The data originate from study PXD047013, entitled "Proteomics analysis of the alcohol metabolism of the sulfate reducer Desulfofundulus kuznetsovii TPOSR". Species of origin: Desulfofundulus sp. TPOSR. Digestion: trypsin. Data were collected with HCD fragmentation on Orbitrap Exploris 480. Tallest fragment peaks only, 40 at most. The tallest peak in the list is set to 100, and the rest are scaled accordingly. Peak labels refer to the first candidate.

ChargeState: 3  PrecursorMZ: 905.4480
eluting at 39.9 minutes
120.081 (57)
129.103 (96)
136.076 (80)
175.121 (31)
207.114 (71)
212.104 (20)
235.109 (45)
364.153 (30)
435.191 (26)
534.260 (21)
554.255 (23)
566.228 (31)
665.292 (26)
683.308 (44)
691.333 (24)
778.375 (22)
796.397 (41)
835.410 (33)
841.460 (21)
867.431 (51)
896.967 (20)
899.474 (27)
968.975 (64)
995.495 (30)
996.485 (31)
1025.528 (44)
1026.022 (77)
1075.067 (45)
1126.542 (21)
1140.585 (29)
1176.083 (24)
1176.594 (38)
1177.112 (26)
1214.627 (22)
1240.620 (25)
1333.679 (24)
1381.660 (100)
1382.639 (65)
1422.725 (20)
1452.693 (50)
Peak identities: 136.076 imm(Y) | 175.121 y1+ | 207.114 a2+ | 235.109 b2+ | 364.153 b3+ | 435.191 b4+ | 566.228 b5+ | 665.292 b6+ | 691.333 y12++ | 778.375 b7+ | 835.410 b8+ | 867.431 y16-NH3++ | 968.975 y18++ | 1025.528 y19++ | 1026.022 y19++ iso1 | 1075.067 y20++ | 1126.542 y9+ | 1140.585 y21++ | 1176.083 y22++ | 1176.594 y22++ iso1 | 1240.620 y23++ | 1333.679 b13+ | 1381.660 y12+ | 1452.693 y13+
Shortlist:
* AYEAMVLGEGLKAPSAM[+15.9949]QALEEAYR - fairly confident
PTMs: oxidation on M17
Molecular formula: C118H188N30O39S2
Theoretical neutral mass: 2713.3091 Da
Share of listed intensity explained: 64%
Bond coverage: 11 of 24
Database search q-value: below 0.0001
From protein: 2,3-bisphosphoglycerate-independent phosphoglycerate mutase (gpmI, A0A1M6C4R3)
Residues: 203-227
Precursor neutral mass: 2713.322 Da
Residues the ladder does not order: A1-Y2, E9-K12, P14-A16, M17-Y24